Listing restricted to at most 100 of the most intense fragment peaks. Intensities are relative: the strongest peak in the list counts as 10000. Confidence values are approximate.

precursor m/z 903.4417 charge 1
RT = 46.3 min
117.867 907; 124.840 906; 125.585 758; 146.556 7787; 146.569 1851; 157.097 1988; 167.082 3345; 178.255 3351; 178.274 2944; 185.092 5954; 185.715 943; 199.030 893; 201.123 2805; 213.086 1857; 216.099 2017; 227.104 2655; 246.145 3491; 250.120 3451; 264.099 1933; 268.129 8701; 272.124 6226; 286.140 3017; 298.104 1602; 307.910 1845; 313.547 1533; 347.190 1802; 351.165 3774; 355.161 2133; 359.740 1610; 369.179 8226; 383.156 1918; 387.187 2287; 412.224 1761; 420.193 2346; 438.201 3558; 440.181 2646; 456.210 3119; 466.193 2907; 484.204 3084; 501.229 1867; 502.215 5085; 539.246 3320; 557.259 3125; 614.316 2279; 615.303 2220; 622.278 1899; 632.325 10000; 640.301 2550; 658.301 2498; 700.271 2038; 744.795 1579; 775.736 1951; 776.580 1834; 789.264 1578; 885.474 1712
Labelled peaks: y2+ = 246.15 | y3+ = 347.19 | y6+ = 632.33 | b2+ = 157.10 | b3+ = 272.12 | b4+ = 369.18 | b5+ = 456.21 | b6+ = 557.26 | b7+ = 658.30 | y6-H2O+ = 614.32 | y6-NH3+ = 615.30 | b4-H2O+ = 351.17 | b5-H2O+ = 438.20 | b6-H2O+ = 539.25 | b7-H2O+ = 640.30 | PST-H2O internal = 268.13 | PST internal = 286.14 | PSTT internal = 387.19 | PSTTN internal = 501.23
Best candidate: VGDPSTTNL (99%)
PTMs: none; Elemental formula: C37H62N10O16; Monoisotopic mass: 902.4345 Da; Error: -0.1 ppm; Matched intensity: 46%; Cleavages seen: 6 of 8; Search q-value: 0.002; Protein: U2 snRNP-associated SURP motif-containing protein (U2SURP, O15042); Protein positions: 268-276; Stretches of unproven order: V1-G2, N8-L9

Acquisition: Species sampled: Homo sapiens. Sample details: clinical group: acute myeloid leukemia; extract: HLA-bound peptides (immunoprecipitation). No protease step here; the peptides were measured undigested. Method used for fragmentation: HCD.